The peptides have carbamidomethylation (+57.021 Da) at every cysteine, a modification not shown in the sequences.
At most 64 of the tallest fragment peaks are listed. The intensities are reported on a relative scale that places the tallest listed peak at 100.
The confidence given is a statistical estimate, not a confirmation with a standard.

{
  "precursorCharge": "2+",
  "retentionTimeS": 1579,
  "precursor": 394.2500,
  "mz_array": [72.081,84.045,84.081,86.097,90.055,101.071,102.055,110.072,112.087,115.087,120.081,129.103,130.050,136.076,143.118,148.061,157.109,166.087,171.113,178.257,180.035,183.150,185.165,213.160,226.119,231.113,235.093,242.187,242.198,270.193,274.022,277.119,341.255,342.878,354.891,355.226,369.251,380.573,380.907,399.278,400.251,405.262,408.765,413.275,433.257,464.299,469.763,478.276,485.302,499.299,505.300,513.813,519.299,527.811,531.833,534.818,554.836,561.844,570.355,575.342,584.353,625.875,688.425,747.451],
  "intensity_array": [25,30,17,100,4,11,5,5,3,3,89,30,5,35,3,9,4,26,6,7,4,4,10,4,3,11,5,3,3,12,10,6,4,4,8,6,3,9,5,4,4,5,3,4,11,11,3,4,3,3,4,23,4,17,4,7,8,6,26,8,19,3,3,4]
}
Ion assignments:
86.097 → imm. L/I
84.045 → imm. E-18
72.081 → imm. V
84.081 → imm. K-17
185.165 → a2
148.061 → y1
575.342 → y5
130.050 → y1-18
102.055 → imm. E
235.093 → y2
341.255 → b3
213.160 → b2
688.425 → y6
Peptide: VLKVLSE - probable
Modified residues: none | Theoretical neutral mass: 786.4851 Da | Taxon: Homo sapiens | Stretches of unproven order: V4-L5

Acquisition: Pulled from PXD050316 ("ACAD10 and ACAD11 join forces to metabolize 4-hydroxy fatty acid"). The sample is from Homo sapiens. The sample: material: cell lysate affinity pull-down; extract: anti-HA pull-down. Digestion protease: Glu-C. Measured on Orbitrap Fusion Lumos (HCD).